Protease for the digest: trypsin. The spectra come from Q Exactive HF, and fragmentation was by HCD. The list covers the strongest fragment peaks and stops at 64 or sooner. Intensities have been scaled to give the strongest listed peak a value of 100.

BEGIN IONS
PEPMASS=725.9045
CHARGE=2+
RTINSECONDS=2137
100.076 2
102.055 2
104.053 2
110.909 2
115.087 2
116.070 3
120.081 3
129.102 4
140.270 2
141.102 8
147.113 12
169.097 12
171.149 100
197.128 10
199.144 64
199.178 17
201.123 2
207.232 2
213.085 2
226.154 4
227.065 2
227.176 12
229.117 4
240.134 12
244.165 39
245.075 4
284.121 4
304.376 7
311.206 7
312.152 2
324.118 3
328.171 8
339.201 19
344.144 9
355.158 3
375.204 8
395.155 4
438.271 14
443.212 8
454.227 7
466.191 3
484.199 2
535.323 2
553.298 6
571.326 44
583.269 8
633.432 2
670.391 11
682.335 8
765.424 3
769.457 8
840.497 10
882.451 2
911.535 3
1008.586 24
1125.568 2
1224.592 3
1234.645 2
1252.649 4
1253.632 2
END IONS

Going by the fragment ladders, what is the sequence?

With m/z 725.9045 and charge 2+, the precursor has a neutral mass of 1449.794 Da.

The y series is read from the C-terminus and starts from water plus a proton (19.018):
y1 147.113: +128.095 = K
y2 244.165: +97.052 = P
y3 375.204: +131.039 = M
y5 571.326: +196.122 = a gap that fits P + V (order open)
y6 670.391: +99.065 = V
y7 769.457: +99.066 = V
y8 840.497: +71.040 = A
y9 911.535: +71.038 = A
y10 1008.586: +97.051 = P
y12 1252.649: +244.063 = a gap that fits D + E (order open)
Spacing between the final y ion and MH+: 198.15 = maybe V + V

Stepping through the b ions from the N-terminus, beginning from a proton (1.007):
b2 199.144: +198.137 = maybe V + V
b4 443.212: +244.068 = a gap that fits D + E (order open)
b? 682.335: +239.123 = an open gap

Putting the steps together: {198.137}{244.068}PAAVV{196.122}MPK. This is not a full sequence.

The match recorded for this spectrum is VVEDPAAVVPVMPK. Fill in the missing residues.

198.137 Da is VV, whose residues add up to 198.137.
244.068 Da is ED, whose residues add up to 244.070.
196.122 Da is PV, whose residues add up to 196.121.
Peptide mass: 1449.790 Da (calculated).

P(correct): 99%
Explained peaks: 147.11 y1; 244.17 y2; 375.20 y3; 571.33 y5; 670.39 y6; 769.46 y7; 840.50 y8; 911.54 y9; 1008.59 y10; 1252.65 y12; 199.14 b2; 443.21 b4; 682.34 b7; 129.10 y1-18; 226.15 y2-18; 553.30 y11-18^2; 1234.65 y12-18; 171.15 a2; 141.10 internal PA-28; 169.10 internal PA; 197.13 internal VP; 201.12 internal VE-28; 213.09 internal DP; 227.07 internal ED-18; 229.12 internal VE; 240.13 internal PAA; 245.08 internal ED; 284.12 internal DPA; 339.20 internal PAAV; 344.14 internal VED; 355.16 internal DPAA; 438.27 internal PAAVV; 535.32 internal PAAVVP; 102.06 immonium E; 104.05 immonium M